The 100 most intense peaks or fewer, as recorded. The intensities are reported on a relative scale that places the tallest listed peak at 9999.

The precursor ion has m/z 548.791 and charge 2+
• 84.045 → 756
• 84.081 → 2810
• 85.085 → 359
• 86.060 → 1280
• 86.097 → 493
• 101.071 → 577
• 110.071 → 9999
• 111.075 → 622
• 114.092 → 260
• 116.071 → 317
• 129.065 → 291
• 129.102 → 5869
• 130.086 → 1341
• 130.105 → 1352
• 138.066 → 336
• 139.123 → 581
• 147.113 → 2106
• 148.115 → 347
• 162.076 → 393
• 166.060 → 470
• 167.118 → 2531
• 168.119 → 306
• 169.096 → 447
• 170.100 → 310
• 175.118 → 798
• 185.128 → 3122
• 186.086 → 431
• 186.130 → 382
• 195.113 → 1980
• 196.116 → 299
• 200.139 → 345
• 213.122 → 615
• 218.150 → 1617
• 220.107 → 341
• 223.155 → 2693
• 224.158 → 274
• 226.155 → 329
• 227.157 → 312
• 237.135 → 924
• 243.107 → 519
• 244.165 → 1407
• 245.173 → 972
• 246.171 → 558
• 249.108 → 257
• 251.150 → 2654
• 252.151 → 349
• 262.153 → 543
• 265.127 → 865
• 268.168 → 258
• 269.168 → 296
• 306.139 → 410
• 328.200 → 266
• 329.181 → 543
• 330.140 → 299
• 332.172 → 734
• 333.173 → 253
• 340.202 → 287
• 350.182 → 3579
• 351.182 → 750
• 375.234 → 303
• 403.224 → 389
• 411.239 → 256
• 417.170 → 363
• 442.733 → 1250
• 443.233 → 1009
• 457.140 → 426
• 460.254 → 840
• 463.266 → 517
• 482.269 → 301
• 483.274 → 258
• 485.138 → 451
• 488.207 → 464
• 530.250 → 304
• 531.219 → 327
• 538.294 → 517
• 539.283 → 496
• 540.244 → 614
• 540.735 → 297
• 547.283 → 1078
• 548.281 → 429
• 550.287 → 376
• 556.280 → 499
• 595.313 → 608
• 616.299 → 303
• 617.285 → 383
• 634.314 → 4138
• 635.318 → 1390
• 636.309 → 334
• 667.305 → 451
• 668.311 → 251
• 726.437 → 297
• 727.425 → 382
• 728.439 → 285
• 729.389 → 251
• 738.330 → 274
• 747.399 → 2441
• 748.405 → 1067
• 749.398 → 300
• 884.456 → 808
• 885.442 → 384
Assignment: (+42.01)-AVHLSSGGQAK (85%); alternatively anything else (15%)
Species: Mus musculus; Neutral mass: 1095.567 Da; Stretches of unproven order: A1-V2, G7-Q9
Peak labels: immonium Q-NH3 84.045, immonium K-NH3 84.081, immonium K-NH3 isotope 85.085, a_1 86.060, immonium L/I 86.097, immonium Q 101.071, immonium H 110.071, immonium H isotope 111.075, y_1-H2O 129.102, y_1-NH3 130.086, y_1-H2O isotope 130.105, y_1 147.113, y_1 isotope 148.115, a_2 185.128, int(GQ) 186.086, a_2 isotope 186.130, b_2-H2O 195.113, b_2-H2O isotope 196.116, y_2-H2O 200.139, b_2 213.122, y_2 218.150, int(HL-CO) 223.155, int(HL-CO) isotope 224.158, int(VH) 237.135, int(GGQ) 243.107, int(HL) 251.150, y_3-H2O 328.200, y_3-NH3 329.181, int(SGGQ) 330.140, b_3-H2O 332.172, b_3-H2O isotope 333.173, b_3 350.182, b_3 isotope 351.182, y_9++ 442.733, y_9++ isotope 443.233, y_5 460.254, b_4 463.266, y_6-NH3 530.250, y_7-H2O 616.299, y_7-NH3 617.285, y_7 634.314, y_7 isotope 635.318, y_8-H2O 729.389, y_8 747.399, y_8 isotope 748.405, y_9 884.456

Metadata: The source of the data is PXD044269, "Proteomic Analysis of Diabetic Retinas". Material from Mus musculus was analysed. Sample details: strain: C57BL/6J; material: retina; extract: global proteome (no glycan enrichment). The protease used was trypsin. Mass spectrometer LTQ Orbitrap Velos, fragmentation HCD.